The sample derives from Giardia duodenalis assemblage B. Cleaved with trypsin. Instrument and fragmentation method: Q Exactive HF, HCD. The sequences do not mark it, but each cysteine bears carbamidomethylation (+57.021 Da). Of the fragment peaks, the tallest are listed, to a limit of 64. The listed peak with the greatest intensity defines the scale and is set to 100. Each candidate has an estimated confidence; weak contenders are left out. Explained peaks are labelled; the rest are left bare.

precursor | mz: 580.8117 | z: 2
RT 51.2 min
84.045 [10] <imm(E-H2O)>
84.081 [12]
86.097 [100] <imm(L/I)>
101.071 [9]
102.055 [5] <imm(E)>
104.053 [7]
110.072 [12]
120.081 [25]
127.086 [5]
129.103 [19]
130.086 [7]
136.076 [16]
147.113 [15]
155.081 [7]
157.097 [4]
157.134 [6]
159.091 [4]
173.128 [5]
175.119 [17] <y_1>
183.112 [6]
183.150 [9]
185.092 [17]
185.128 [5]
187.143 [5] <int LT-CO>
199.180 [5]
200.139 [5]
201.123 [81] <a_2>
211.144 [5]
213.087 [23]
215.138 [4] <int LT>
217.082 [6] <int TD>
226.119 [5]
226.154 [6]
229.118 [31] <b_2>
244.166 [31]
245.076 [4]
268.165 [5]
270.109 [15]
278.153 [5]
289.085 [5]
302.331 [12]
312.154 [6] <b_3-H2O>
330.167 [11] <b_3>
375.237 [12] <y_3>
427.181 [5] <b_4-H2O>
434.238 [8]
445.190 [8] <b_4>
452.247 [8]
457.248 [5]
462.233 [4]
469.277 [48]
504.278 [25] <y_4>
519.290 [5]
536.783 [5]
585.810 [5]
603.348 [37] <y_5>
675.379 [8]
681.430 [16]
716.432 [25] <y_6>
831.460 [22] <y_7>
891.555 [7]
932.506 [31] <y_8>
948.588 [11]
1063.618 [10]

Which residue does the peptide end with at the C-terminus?
Arginine (R).

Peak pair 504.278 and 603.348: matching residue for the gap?
With a residue mass of 99.068, valine (V) matches the gap of 99.070.

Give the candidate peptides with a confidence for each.
DLTDLVESLR
Certainty: near certain
Could also be: none

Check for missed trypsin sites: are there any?
None present.